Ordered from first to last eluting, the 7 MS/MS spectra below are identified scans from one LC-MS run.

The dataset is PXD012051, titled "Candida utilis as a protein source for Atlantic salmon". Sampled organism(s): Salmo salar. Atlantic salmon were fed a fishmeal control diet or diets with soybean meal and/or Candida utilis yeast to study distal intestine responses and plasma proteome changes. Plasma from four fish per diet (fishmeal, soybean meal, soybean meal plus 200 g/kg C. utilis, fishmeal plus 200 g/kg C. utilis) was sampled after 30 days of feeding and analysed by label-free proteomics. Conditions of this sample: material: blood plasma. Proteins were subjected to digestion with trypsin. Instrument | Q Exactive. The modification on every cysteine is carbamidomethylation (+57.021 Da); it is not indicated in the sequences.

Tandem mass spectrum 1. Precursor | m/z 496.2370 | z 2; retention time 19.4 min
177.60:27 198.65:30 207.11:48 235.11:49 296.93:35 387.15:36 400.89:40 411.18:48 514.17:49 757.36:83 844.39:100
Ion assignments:
844.39 y(7)
757.36 y(6)
514.17 int SECH
235.11 b(2)
411.18 int CHL
207.11 a(2)
Likeliest peptide: FSECHLAK
Probability correct: 90%
Share of listed intensity explained: 69%
Measured neutral mass: 990.459 Da

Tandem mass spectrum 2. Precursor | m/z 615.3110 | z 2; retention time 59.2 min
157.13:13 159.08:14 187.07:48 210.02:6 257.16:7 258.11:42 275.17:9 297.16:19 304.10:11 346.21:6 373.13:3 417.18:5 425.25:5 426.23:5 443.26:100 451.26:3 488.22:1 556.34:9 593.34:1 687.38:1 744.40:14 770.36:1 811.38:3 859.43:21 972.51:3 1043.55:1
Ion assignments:
443.26 y(4)
187.07 b(2)
258.11 b(3)
859.43 y(8)
297.16 int PAQ
744.40 y(7)
159.08 a(2)
304.10 int DGM
556.34 y(5)
275.17 y(2)
257.16 y(2)-H2O
346.21 y(3)
426.23 y(4)-NH3
425.25 y(4)-H2O
417.18 int IDGM
972.51 y(9)
1043.55 y(10)
687.38 y(6)
Likeliest peptide: GEAIDGMIPAQK
Probability correct: 99%
Share of listed intensity explained: 91%
Measured neutral mass: 1228.607 Da

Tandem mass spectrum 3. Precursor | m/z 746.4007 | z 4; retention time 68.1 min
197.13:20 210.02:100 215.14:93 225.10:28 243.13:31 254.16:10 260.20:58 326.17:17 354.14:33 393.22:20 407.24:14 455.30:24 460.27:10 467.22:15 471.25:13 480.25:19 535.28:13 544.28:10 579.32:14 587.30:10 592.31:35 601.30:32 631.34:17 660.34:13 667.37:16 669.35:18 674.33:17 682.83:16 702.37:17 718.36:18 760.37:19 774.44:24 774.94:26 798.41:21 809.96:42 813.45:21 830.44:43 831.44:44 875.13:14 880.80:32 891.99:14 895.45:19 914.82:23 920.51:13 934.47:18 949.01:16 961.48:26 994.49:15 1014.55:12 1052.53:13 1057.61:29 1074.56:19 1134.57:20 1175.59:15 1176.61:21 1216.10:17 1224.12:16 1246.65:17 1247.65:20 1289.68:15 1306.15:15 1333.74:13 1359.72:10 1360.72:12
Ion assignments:
215.14 a(2)
260.20 y(2)
831.44 b(7)
809.96 y(15) 2+
592.31 b(11)-H2O 2+
601.30 b(11) 2+
243.13 b(2)
774.94 y(14) 2+ isotope
774.44 y(14) 2+
760.37 b(14)-NH3 2+
480.25 b(9) 2+
718.36 b(13) 2+
326.17 b(3)-H2O
674.33 b(12)-NH3 2+
667.37 y(12) 2+
1224.12 b(23) 2+
682.83 b(12) 2+
579.32 b(5)-H2O
920.51 y(8)
471.25 b(9)-H2O 2+
535.28 b(10)-H2O 2+
1333.74 y(12)
544.28 b(10) 2+
Likeliest peptide: ELTPRPHAGQNYATISGLRPGTEYIIK
Probability correct: 90%
Share of listed intensity explained: 42%
Measured neutral mass: 2981.574 Da

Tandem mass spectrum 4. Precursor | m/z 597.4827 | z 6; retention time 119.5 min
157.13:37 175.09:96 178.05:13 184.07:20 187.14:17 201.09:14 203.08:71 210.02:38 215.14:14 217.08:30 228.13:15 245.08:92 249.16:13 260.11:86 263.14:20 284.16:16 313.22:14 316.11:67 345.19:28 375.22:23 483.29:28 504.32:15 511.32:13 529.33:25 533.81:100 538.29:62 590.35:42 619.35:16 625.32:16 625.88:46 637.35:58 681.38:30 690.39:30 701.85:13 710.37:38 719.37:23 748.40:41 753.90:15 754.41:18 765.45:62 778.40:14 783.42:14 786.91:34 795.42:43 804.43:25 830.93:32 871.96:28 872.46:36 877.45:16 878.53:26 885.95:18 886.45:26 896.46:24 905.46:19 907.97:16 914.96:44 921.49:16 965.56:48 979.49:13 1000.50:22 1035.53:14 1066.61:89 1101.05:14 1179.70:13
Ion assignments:
533.81 y(9) 2+
175.09 a(2)
245.08 int DE
1066.61 y(9)
260.11 b(3)
203.08 b(2)
316.11 int DEA
765.45 y(6)
538.29 y(4)
637.35 y(5)
965.56 y(8)
625.88 y(11) 2+
590.35 y(10) 2+
681.38 y(12)-H2O 2+
690.39 y(12) 2+
217.08 int DE-CO
483.29 y(8) 2+
878.53 y(7)
896.46 b(17)-H2O 2+
375.22 y(3)
263.14 int YV
905.46 b(17) 2+
187.14 int IT-CO
619.35 y(5)-H2O
877.45 y(15)-NH3 2+
228.13 int GLG
504.32 int IKVY
1101.05 b(20) 2+
215.14 int IT
201.09 int EA
1179.70 y(10)
Likeliest peptide: MAGLGLYGHYVRPHVGTYLDEAITSIKVYLDK
Probability correct: 90%
Share of listed intensity explained: 62%
Measured neutral mass: 3578.853 Da

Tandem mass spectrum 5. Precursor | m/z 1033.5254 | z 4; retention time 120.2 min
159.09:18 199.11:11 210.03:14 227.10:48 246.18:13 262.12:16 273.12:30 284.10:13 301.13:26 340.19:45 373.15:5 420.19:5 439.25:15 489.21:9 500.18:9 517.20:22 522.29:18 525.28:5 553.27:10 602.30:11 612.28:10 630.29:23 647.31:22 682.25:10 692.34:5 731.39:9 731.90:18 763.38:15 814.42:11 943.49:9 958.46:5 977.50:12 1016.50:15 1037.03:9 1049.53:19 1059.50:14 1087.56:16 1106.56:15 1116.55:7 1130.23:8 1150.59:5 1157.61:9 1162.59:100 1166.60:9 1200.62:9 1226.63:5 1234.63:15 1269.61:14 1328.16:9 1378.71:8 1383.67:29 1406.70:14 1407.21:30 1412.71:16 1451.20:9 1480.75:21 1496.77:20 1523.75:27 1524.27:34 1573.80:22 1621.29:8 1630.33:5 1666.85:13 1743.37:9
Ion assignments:
340.19 int LPE
273.12 b(3)
1407.21 y(24) 2+ isotope
1523.75 y(26) 2+
630.29 b(6)-NH3
647.31 b(6)
517.20 b(5)-NH3
159.09 immonium W
522.29 y(4)
1412.71 y(12)
1016.50 y(17) 2+
1234.63 y(21) 2+
439.25 int PEIV
1059.50 y(9)
1406.70 y(24) 2+
246.18 y(2)
1116.55 y(19) 2+
958.46 y(8)
420.19 b(4)
Likeliest peptide: SGQFNLPEIVSFGTWHVVTRFQSTPQKTFSSDFEVK
Probability correct: 90%
Share of listed intensity explained: 34%
Measured neutral mass: 4130.072 Da

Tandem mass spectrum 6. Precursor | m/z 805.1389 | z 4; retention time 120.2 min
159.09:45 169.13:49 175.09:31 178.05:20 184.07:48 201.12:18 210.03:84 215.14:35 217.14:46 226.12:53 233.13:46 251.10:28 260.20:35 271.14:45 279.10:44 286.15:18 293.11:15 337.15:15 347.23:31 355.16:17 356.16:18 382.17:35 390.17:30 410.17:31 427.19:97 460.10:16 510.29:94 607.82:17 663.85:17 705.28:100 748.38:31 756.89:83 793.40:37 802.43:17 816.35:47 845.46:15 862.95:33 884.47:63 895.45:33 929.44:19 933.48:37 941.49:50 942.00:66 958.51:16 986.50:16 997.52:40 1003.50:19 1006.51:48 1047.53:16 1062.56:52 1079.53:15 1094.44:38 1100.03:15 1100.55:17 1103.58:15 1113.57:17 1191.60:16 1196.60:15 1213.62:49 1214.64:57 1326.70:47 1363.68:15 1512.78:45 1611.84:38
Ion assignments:
705.28 b(7)
427.19 int PGSNA
510.29 y(4)
756.89 y(12) 2+
884.47 y(15) 2+
1062.56 y(18) 2+
941.49 y(16) 2+
1213.62 y(10)
1326.70 y(11)
271.14 int NGV
159.09 immonium W
1512.78 y(12)
279.10 b(2)
997.52 y(17)-NH3 2+
1094.44 b(10)
1611.84 y(13)
793.40 y(7)
215.14 int LT
260.20 y(2)
748.38 y(12)-NH3 2+
347.23 y(3)
251.10 a(2)
356.16 int PGSN
286.15 int VW
201.12 int SL
663.85 y(11) 2+
293.11 int YE
1196.60 y(10)-NH3
Likeliest peptide: YDPGSNAPYEIENGVVWLTYRPADYSLK
Probability correct: 90%
Share of listed intensity explained: 53%
Measured neutral mass: 3216.526 Da

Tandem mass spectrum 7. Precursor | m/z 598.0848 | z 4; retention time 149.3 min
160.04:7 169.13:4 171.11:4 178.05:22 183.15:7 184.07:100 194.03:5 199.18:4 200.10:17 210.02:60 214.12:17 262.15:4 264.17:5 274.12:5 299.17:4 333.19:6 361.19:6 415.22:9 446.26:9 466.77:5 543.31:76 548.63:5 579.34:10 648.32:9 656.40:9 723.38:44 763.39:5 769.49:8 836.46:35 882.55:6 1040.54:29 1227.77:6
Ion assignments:
543.31 y(5)
200.10 b(2)
446.26 y(4)
648.32 b(6)
656.40 y(6)
769.49 y(7)
882.55 y(8)
299.17 b(3)
Likeliest peptide: AQVAMFPLSGASSLFILLPPTTK
Probability correct: 90%
Share of listed intensity explained: 25%
Measured neutral mass: 2388.310 Da